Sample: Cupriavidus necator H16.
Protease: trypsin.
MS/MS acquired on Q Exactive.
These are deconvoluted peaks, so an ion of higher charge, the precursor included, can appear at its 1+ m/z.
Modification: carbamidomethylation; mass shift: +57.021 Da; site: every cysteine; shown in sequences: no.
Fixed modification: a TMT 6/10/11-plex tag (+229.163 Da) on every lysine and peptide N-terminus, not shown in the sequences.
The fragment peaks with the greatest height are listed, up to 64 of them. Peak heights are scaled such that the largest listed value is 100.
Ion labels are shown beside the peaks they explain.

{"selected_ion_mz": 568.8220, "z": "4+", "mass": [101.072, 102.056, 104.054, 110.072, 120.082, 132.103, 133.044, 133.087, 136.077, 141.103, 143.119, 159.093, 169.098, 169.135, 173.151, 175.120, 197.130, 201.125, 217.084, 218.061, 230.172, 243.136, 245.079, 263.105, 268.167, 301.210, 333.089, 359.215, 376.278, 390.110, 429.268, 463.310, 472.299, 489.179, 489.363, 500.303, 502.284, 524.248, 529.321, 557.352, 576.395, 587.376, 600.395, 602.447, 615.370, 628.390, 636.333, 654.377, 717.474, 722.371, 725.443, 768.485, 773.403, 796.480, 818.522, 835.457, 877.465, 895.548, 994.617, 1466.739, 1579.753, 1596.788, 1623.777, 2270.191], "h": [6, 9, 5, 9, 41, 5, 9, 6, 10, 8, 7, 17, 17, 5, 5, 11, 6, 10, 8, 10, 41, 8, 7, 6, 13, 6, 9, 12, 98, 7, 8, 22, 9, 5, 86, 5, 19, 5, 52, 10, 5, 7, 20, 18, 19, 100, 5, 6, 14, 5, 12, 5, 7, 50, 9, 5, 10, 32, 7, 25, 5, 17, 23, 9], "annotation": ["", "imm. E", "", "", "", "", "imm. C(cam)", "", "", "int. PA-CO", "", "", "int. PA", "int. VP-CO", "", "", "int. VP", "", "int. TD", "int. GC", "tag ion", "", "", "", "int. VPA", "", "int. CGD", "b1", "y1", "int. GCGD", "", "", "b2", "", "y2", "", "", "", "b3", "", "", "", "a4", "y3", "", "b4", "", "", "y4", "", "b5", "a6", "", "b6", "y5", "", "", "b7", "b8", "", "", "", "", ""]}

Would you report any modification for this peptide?
No, there is none to report.

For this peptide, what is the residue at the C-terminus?
K, lysine.

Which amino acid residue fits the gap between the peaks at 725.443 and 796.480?
Measured gap 71.037 versus residue mass 71.037: a match to alanine (A).

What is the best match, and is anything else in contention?
ELGVPAVVGCGDATDILK
Match probability: 0.99

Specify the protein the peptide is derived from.
Phosphoenolpyruvate synthase (ppsA, Q0KA33), residues 431 to 448.